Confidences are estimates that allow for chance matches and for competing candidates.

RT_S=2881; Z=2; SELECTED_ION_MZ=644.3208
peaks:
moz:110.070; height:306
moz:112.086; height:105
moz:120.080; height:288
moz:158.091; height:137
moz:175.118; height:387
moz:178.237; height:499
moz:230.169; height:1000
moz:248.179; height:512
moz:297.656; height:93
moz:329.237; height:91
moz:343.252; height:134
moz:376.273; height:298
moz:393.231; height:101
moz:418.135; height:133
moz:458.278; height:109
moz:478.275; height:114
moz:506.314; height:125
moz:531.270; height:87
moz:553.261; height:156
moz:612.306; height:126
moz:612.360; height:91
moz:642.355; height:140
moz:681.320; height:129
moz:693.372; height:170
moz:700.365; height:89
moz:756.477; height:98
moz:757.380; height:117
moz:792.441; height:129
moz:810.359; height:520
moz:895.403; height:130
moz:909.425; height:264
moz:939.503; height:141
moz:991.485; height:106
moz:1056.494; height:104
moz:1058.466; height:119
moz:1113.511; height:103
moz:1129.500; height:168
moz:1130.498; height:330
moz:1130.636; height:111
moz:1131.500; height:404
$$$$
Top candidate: (+229.16)-YC(+57.02)QEVFGR
Chance of being right: 0.99
Formula: C54[13C]4H87N14[15N]O16S
Theoretical neutral mass: 1286.6280 Da
Bond coverage: 7 of 7
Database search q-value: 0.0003
Peaks accounted for:
- 112.086: Imm-R-NH3
- 120.080: Imm-F
- 158.091: y1-NH3
- 175.118: y1
- 230.169: whole tag
- 393.231: b1
- 418.135: internal C(+57.02)QE
- 478.275: y4
- 553.261: b2
- 681.320: b3
- 810.359: b4
- 895.403: y7
- 909.425: b5
- 1056.494: b6
- 1113.511: b7

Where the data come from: Organism: Felis catus. The sample: material: kidney cortex. The digest was prepared with trypsin. Acquisition was done on Orbitrap Fusion Lumos.